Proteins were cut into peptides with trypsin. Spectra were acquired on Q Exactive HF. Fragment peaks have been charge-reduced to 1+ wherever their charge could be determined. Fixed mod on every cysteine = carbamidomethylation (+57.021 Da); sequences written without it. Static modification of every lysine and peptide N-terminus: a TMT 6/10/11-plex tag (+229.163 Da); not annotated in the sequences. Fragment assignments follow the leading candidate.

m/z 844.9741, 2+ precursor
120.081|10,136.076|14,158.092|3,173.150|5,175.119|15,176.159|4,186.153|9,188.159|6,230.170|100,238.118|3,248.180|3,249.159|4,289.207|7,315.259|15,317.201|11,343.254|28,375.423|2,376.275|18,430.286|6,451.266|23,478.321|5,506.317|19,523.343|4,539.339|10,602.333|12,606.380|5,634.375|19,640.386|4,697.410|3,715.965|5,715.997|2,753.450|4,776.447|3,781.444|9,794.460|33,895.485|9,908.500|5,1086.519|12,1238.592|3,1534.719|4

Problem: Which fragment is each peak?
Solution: [(120.081, "Imm-F"), (136.076, "Imm-Y"), (230.170, "cleaved tag"), (315.259, "a1"), (343.254, "b1"), (376.275, "y1"), (478.321, "a2"), (506.317, "b2"), (539.339, "y2"), (606.380, "a3"), (634.375, "b3"), (640.386, "y3"), (697.410, "y4"), (753.450, "a4"), (776.447, "y5-H2O"), (781.444, "b4"), (794.460, "y5"), (895.485, "b5"), (908.500, "y6")]

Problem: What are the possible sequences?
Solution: LYQFNPGTYK
Est. probability: 99%

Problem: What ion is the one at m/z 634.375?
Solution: Assignment for m/z 634.375: b3, i.e. the first 3 residues (LYQ), charge 1+.

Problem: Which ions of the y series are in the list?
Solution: y1, y2, y3, y4, y5 and y6.

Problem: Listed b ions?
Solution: b1, b2, b3, b4 and b5.